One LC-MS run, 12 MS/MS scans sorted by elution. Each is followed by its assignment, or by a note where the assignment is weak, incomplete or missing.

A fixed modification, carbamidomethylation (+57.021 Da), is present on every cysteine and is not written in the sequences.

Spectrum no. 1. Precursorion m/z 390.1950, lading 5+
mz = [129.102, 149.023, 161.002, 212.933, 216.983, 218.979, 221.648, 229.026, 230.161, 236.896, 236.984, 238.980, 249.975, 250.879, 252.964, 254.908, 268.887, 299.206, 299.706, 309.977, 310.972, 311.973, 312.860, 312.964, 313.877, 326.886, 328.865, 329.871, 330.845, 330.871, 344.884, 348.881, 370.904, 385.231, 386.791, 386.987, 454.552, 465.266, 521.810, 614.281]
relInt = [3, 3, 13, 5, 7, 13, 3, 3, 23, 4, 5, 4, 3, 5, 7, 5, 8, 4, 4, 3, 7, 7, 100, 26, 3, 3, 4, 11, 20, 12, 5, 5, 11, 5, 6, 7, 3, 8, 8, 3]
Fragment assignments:
230.161	y3^2 +KRR
454.552	y10^3
129.102	b2^2 +KK
221.648	y3-NH3^2
614.281	b10-NH3^2
386.791	precursor-NH3^5
Sequence: KKAEEERDEEEDKRR (prob. 0.60)
Measured neutral mass: 1945.939 Da

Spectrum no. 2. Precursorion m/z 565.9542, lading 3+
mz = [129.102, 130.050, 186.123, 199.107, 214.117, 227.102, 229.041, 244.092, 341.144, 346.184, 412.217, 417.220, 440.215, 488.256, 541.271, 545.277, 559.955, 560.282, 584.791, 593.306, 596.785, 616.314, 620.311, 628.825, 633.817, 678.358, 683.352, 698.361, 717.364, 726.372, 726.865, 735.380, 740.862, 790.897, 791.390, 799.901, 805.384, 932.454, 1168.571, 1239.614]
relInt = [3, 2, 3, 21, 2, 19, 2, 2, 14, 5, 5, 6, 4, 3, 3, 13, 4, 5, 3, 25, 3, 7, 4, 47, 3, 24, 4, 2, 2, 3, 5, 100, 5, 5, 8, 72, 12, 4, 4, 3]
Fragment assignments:
346.184	y4
417.220	y5 +A
488.256	y6 +A
545.277	y7 +G
616.314	y8 +A
717.364	y9 +T
932.454	y12 +SGA
593.306	y14^2 +PR
628.825	y15^2 +A
678.358	y16^2 +V
735.380	y17^2 +N
799.901	y18^2 +E
227.102	b2 +PE
341.144	b3 +N
440.215	b4 +V
1168.571	y14-NH3
584.791	y14-NH3^2
1239.614	y15-NH3
620.311	y15-NH3^2
726.372	y17-H2O^2
726.865	y17-NH3^2
790.897	y18-H2O^2
791.390	y18-NH3^2
199.107	a2
412.217	a4
559.955	precursor-H2O^3
560.282	precursor-NH3^3
186.123	NV-CO internal
214.117	NV internal
244.092	EN internal
Sequence: PENVAPRSGATAGAAGGRG (prob. 0.99)
Precursor error: -2.4 ppm
Intensity explained: 92%
Measured neutral mass: 1694.841 Da

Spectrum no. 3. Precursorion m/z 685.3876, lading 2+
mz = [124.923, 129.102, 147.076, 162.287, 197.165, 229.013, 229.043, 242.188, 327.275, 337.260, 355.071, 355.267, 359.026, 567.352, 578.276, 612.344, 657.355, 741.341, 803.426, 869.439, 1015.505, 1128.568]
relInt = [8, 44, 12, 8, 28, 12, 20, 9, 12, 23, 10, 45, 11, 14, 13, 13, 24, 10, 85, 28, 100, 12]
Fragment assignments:
147.076	y1 +Q
578.276	y5
803.426	y7 +PK
1015.505	y9 +PD
1128.568	y10 +I
242.188	b2 +KL
355.267	b3 +I
567.352	b5 +PD
612.344	b11^2
337.260	b3-H2O
327.275	a3
657.355	PKSESK internal
Sequence: KLIPDPKSESKQ (prob. 0.90)
Precursor error: -0.5 ppm
Intensity explained: 67%
Measured neutral mass: 1368.761 Da

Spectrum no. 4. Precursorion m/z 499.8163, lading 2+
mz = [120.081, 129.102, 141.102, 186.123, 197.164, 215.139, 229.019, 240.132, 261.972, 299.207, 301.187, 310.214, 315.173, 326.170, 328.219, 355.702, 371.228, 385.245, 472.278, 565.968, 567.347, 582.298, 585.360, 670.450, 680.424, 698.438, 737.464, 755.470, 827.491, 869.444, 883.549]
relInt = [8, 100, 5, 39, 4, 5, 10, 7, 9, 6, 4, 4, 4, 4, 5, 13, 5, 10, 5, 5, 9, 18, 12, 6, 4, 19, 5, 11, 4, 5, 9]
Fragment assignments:
301.187	y3 +GKP
371.228	b3 +KEL
472.278	b4 +T
585.360	b5 +L
698.438	b6 +L
755.470	b7 +G
883.549	b8 +K
240.132	b2-H2O
567.347	b5-H2O
680.424	b6-H2O
737.464	b7-H2O
670.450	a6
299.207	LGK internal
385.245	TLLG internal
Sequence: KELTLLGKP (prob. 0.99)
Precursor error: +0.9 ppm
Intensity explained: 32%
Measured neutral mass: 997.618 Da

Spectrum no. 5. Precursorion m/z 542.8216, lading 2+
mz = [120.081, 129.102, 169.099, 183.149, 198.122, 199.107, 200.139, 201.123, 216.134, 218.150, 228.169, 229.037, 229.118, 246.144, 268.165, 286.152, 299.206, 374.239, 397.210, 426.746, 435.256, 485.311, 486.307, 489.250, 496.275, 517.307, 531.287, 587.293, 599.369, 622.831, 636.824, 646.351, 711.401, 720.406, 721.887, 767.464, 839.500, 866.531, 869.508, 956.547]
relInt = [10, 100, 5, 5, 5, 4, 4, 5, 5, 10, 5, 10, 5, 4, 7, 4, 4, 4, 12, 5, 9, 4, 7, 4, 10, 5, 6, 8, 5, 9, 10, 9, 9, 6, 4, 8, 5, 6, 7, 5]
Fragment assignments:
246.144	y2 +NL
374.239	y3 +K
869.508	y8
435.256	y8^2
956.547	y9 +S
216.134	b2 +KS
711.401	b7
839.500	b8 +K
229.118	y2-NH3
426.746	y8-NH3^2
198.122	b2-H2O
199.107	b2-NH3
Sequence: KSPADIVKNL (prob. 0.90)
Precursor error: -0.1 ppm
Intensity explained: 19%
Measured neutral mass: 1083.629 Da

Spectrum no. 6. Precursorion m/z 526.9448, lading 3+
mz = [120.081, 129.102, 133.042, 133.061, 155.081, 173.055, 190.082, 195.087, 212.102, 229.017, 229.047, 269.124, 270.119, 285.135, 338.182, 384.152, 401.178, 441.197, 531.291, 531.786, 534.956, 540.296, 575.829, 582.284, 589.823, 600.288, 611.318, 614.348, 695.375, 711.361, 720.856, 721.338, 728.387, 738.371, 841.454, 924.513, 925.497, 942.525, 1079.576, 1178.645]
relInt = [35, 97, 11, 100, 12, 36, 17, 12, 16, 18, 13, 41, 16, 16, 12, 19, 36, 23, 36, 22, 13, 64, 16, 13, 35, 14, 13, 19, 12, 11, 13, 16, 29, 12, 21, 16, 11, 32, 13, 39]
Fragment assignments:
133.061	y1 +N
190.082	y2 +G
401.178	y5 +PGG
614.348	b6
728.387	b7 +N
942.525	b9 +IT
1079.576	b10 +H
540.296	b10^2
1178.645	b11 +V
589.823	b11^2
695.375	b14^2 +PGG
173.055	y2-NH3
384.152	y5-NH3
721.338	y8-NH3
711.361	b7-NH3
924.513	b9-H2O
925.497	b9-NH3
531.291	b10-H2O^2
531.786	b10-NH3^2
155.081	PG internal
212.102	PGG internal
269.124	PGGG internal
338.182	THV internal
Sequence: KIGSLDNITHVPGGGN (prob. 0.90)
Precursor error: -2.3 ppm
Intensity explained: 64%
Measured neutral mass: 1577.813 Da

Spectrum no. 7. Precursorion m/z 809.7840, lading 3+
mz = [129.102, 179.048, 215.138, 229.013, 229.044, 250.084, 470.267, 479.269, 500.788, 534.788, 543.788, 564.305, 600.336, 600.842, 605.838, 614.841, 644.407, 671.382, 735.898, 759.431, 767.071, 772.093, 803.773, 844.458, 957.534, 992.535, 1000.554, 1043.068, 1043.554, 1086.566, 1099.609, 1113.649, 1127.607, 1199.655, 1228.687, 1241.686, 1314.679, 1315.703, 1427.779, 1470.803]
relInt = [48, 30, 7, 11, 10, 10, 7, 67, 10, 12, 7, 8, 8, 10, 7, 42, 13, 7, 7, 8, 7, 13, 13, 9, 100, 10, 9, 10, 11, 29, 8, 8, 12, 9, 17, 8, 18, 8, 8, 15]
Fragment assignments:
644.407	y5
759.431	y6 +D
957.534	y8 +PT
479.269	y8^2
1086.566	y9 +E
543.788	y9^2
1199.655	y10 +I
600.336	y10^2
1314.679	y11 +D
1427.779	y12 +I
992.535	y17^2
1043.068	y18^2 +T
1099.609	y19^2 +L
1000.554	b9
500.788	b9^2
1113.649	b10 +I
1228.687	b11 +D
614.841	b11^2
671.382	b12^2 +I
1470.803	b13 +E
735.898	b13^2
470.267	y8-H2O^2
534.788	y9-H2O^2
605.838	b11-H2O^2
803.773	precursor-H2O^3
215.138	TL internal
600.842	y10^2+i
Sequence: KTLTGKEIEIDIEPTDKVERI (prob. 0.99)
Precursor error: +1.4 ppm
Intensity explained: 71%
Measured neutral mass: 2426.330 Da

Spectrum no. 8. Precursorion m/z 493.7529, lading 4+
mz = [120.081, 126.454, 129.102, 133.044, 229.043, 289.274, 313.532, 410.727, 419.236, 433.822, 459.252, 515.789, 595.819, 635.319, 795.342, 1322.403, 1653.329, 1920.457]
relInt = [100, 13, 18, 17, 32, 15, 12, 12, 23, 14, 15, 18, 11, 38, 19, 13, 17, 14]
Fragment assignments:
419.236	y3 +FRP
635.319	y5 +SE
795.342	y6 +C
459.252	b8^2
515.789	b9^2 +L
120.081	Imm-F
133.044	Imm-C(cam)
Sequence: KRPPSGFFLFCSEFRP (prob. 0.90)
Precursor error: -0.0 ppm
Intensity explained: 57%
Measured neutral mass: 1970.982 Da

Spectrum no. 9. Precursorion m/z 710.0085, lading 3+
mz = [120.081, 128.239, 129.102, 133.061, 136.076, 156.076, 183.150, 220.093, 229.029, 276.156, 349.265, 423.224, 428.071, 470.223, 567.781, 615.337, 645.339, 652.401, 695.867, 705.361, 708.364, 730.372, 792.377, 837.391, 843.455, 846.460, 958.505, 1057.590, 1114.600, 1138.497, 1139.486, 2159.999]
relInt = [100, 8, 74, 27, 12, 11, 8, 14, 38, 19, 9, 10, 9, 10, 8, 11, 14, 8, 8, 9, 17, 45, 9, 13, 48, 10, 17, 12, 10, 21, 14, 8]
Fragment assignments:
276.156	y2 +KE
423.224	y3 +F
708.364	y6 +GDL
837.391	y7 +E
1138.497	y10 +GDE
615.337	b6
730.372	b7 +D
843.455	b8 +I
120.081	Imm-F
Sequence: KVQSTADIFGDEEGDLFKE (prob. 0.90)
Precursor error: +1.4 ppm
Intensity explained: 45%
Measured neutral mass: 2127.004 Da

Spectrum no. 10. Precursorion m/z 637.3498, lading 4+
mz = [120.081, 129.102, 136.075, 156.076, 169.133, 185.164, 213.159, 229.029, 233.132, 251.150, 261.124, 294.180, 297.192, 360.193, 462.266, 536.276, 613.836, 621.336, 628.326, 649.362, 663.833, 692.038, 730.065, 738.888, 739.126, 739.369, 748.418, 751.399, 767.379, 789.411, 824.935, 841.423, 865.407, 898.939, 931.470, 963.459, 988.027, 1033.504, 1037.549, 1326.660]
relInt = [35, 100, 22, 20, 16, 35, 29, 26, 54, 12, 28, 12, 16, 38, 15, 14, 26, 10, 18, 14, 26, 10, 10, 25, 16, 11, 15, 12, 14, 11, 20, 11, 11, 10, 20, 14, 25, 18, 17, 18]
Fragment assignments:
294.180	y2 +KF
462.266	y4 +PA
1326.660	y11
663.833	y11^2
931.470	y16^2
988.027	y17^2 +L
1037.549	y18^2 +V
692.038	y18^3
261.124	b2 +M(ox)L
360.193	b3 +V
233.132	a2
297.192	PAK internal
120.081	Imm-F
Sequence: M(ox)LVLVLGDLHIPHRCNSLPAKF (prob. 0.90)
Precursor error: +1.6 ppm
Intensity explained: 37%
Measured neutral mass: 2545.370 Da

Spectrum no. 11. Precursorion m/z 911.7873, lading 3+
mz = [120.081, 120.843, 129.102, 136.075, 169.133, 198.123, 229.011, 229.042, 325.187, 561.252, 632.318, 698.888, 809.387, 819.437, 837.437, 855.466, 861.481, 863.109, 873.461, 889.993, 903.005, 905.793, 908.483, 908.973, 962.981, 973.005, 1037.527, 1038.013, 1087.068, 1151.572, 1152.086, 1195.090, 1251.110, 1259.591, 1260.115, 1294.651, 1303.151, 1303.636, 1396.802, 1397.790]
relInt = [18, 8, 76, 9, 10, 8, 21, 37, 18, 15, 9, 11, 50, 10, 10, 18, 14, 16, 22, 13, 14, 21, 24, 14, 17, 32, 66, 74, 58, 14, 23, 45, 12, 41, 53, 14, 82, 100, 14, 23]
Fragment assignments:
809.387	y6
837.437	y14^2
908.483	y16^2 +AA
973.005	y17^2 +E
1037.527	y18^2 +E
1087.068	y19^2 +V
1151.572	y20^2 +E
1195.090	y21^2 +S
1259.591	y22^2 +E
1303.151	y23^2 +S
561.252	b5
962.981	b18^2
1251.110	y22-NH3^2
198.123	b2-H2O
905.793	precursor-H2O^3
120.081	Imm-F
Sequence: KSESEVEEAAAIIAQRPDNPREFF (prob. 0.90)
Precursor error: -0.2 ppm
Intensity explained: 45%
Measured neutral mass: 2732.340 Da

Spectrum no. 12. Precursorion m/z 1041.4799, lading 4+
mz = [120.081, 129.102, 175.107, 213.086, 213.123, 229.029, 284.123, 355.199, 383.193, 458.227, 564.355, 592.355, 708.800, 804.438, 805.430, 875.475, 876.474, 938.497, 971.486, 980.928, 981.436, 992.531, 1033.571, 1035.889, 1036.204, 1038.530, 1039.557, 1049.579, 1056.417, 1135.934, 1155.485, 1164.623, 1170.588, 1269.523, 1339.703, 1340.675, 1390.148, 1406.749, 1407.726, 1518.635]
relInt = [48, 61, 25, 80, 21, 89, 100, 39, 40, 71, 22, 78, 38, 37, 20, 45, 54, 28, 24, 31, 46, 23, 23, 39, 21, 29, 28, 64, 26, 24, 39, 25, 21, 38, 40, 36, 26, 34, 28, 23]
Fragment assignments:
175.107	y2 +VG
458.227	y5 +PDA
1049.579	y11
1056.417	b9
1155.485	b10 +V
1269.523	b11 +N
708.800	b12^2 +F
980.928	b17^2
284.123	PDA internal
383.193	AVPD internal
592.355	PPRAAV internal
120.081	Imm-F
981.436	b17^2+i
Sequence: KGFAFDCDDVNFTTDNLCFVGLMSMIDPPRAAVPDAVG (prob. 0.60)
Measured neutral mass: 4161.890 Da

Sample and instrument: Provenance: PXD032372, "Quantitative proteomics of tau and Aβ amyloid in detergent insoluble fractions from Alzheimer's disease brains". The material is from Homo sapiens. Cleavage enzyme: Lys-N. Instrument: Orbitrap Eclipse (fragmentation by HCD).